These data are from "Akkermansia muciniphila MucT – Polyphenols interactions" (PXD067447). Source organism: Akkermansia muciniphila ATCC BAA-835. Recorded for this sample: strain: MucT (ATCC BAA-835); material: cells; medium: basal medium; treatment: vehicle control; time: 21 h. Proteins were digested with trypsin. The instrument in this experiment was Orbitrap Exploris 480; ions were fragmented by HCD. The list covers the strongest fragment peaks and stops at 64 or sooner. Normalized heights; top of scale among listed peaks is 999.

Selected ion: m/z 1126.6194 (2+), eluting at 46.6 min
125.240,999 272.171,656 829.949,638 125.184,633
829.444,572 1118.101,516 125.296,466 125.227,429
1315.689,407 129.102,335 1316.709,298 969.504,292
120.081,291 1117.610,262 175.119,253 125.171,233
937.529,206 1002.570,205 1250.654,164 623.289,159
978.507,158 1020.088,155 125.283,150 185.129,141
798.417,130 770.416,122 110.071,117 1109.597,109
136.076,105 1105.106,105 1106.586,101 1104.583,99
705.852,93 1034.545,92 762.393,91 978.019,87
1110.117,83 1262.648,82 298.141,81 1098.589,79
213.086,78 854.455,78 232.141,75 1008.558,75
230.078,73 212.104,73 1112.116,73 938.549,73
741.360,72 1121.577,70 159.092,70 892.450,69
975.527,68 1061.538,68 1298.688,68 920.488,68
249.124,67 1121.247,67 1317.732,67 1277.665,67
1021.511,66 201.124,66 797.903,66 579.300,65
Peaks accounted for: {"159.092": "immonium W", "175.119": "y1", "185.129": "b2", "232.141": "y2", "298.141": "int. PAE", "705.852": "b13++", "741.360": "b14++", "797.903": "b15++", "829.444": "y15++", "829.949": "y15++ 13C", "854.455": "b16++", "920.488": "b8-NH3", "937.529": "b8", "969.504": "y18-NH3++", "978.019": "y18++", "1002.570": "y10", "1034.545": "y19++", "1104.583": "b10-NH3", "1117.610": "p-H2O++", "1118.101": "p-NH3++", "1250.654": "b11", "1298.688": "y13-NH3", "1315.689": "y13"}
Top candidate: IAIPAEWRPSEGCALLLLSGR, probability 0.99
Mass error: +4.2 ppm; Bond coverage: 11 of 20; From protein: Transcriptional regulator MraZ (mraZ, B2UPK9); Protein positions: 22-42; Neutral mass: 2251.224 Da; Residues whose order the peaks leave open: I1-A2, P4-E6, W7-R8, P9-E11, G12-C13, L17-S19